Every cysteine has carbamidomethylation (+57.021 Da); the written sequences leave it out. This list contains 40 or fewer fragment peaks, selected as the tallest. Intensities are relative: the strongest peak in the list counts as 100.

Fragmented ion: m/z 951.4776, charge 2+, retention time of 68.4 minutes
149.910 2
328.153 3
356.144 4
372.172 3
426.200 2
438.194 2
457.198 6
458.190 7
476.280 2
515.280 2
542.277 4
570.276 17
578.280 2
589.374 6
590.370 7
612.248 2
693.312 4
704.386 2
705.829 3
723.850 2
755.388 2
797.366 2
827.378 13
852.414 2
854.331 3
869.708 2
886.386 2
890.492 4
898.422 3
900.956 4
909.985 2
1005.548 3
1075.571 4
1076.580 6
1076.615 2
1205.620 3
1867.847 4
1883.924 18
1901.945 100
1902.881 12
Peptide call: TPEEIQEANSVDISTLR
Match confidence: very high, 99%
Molecular formula: C79H132N22O32
Calculated monoisotopic mass: 1900.9378 Da
Mass error: +1.5 ppm
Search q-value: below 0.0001
Neutral mass: 1900.941 Da
Assignments: [(328.153, "b3"), (356.144, "int PEE"), (457.198, "b4"), (476.280, "y4"), (570.276, "b5"), (589.374, "y5"), (704.386, "y6"), (827.378, "b7"), (852.414, "y15++"), (890.492, "y8"), (898.422, "b8"), (900.956, "y16++"), (1075.571, "y10"), (1901.945, "parent")]

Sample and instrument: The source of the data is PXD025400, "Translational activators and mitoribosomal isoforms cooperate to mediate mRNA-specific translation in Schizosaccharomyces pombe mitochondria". Biological source: Schizosaccharomyces pombe 927. The sample: material: mitochondria; extract: anti-cMyc immunoprecipitate. Proteins were subjected to digestion with trypsin. MS instrument: timsTOF Pro.